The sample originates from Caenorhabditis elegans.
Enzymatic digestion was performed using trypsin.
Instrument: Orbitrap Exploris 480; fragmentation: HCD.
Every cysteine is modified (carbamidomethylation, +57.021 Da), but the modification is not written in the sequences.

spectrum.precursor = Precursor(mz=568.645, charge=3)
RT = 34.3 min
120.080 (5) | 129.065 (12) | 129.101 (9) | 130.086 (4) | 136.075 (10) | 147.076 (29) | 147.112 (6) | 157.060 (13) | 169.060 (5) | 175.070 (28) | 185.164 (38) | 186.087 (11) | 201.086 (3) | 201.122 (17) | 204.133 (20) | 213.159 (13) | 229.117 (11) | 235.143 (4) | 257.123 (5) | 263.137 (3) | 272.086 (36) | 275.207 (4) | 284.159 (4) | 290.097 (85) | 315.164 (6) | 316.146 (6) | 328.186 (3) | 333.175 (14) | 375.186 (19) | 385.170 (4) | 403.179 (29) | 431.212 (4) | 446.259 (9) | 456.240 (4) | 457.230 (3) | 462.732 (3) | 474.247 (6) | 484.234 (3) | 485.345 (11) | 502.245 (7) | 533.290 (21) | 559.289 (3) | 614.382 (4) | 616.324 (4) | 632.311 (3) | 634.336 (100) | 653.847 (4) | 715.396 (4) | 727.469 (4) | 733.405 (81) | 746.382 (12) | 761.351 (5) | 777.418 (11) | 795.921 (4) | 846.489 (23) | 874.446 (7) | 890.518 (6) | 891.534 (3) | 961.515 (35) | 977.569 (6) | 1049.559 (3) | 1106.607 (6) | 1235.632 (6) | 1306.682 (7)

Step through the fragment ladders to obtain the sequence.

The neutral mass calculated from the precursor m/z 568.645 and charge 3+ is 1702.913 Da.

y series, read from the C-terminus, beginning at water plus a proton (19.018):
y1 147.112: +128.094 = K
y2 275.207: +128.095 = K
y4 485.345: +210.138 = a gap consistent with L/I + P
y5 614.382: +129.037 = E
y6 727.469: +113.087 = L/I
y7 890.518: +163.049 = Y
y8 977.569: +87.051 = S
y9 1106.607: +129.038 = E
y10 1235.632: +129.025 = E
y11 1306.682: +71.050 = A
Delta mass, final y ion to intact peptide (MH+): 397.24 = a gap of unknown composition

Partial sequence: (397.24 Da)AEESYLE(210.138 Da)KK. L = Leu or Ile.

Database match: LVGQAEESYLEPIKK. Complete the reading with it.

Gap 397.24 -> LVGQ (397.233)
Gap 210.138 -> PI (210.137)
Peptide mass: 1702.914 Da (calculated).

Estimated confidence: high
Fragment ions: 147.112 -> y1, 275.207 -> y2, 485.345 -> y4, 614.382 -> y5, 727.469 -> y6, 890.518 -> y7, 977.569 -> y8, 1106.607 -> y9, 1235.632 -> y10, 1306.682 -> y11, 653.847 -> y11^2, 746.382 -> y13^2, 795.921 -> y14^2, 213.159 -> b2, 129.101 -> y1-H2O, 130.086 -> y1-NH3, 185.164 -> a2, 136.075 -> immonium Y